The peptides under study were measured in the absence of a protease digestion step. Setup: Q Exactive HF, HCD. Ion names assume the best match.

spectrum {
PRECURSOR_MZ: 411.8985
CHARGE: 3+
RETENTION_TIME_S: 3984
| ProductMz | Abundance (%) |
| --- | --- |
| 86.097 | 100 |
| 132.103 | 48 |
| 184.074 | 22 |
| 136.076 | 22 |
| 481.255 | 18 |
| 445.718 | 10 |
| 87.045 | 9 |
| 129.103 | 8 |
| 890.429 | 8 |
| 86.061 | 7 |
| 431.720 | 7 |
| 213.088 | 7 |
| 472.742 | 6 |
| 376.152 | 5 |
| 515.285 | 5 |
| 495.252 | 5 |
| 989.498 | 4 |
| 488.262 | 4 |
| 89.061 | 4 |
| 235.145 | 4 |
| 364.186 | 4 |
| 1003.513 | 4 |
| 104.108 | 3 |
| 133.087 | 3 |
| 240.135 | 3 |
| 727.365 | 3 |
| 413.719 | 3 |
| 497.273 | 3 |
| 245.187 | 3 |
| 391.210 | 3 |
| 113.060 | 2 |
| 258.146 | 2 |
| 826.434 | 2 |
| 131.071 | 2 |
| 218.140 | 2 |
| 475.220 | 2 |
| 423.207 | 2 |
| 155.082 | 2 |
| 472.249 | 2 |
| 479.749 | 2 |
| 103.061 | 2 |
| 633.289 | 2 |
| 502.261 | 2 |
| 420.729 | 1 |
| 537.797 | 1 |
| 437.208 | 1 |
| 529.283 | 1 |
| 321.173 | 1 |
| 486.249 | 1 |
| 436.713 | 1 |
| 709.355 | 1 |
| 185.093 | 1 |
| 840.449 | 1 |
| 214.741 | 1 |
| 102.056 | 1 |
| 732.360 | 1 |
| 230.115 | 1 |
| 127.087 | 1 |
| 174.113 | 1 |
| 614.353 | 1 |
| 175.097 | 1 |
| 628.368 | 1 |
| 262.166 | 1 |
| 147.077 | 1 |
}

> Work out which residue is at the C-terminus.
L/I (leucine or isoleucine).

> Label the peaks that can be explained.
y(1) +L 132.103 | y(2) +L 245.187 | b(2) +KE 258.146 | b(4) +KE 515.285 | b(6) +PD 727.365 | b(6)++ 364.186 | b(7) +Y 890.429 | b(7)++ 445.718 | b(8) +V 989.498 | b(8)++ 495.252 | b(2)-H2O 240.135 | b(4)-H2O 497.273 | b(6)-H2O 709.355 | b(7)-H2O++ 436.713 | b(7)-NH3++ 437.208 | b(8)-H2O++ 486.249 | PD-CO internal 185.093 | PD internal 213.088 | PDY internal 376.152 | PDYV internal 475.220 | imm(L/I) 86.097 | imm(E) 102.056 | imm(Y) 136.076

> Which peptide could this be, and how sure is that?
* KEKEPDYVLL [99%]

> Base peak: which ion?
m/z 86.097 is assigned as imm(L/I), that is, the immonium ion of leucine or isoleucine.

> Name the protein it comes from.
Double-stranded RNA-binding protein Staufen homolog 2 (STAU2, Q9NUL3), residues 320 to 329.

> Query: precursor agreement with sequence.
A theoretical m/z of 411.8957 puts the error at +6.8 ppm.

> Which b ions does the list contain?
b2, b4, b6, b7 and b8.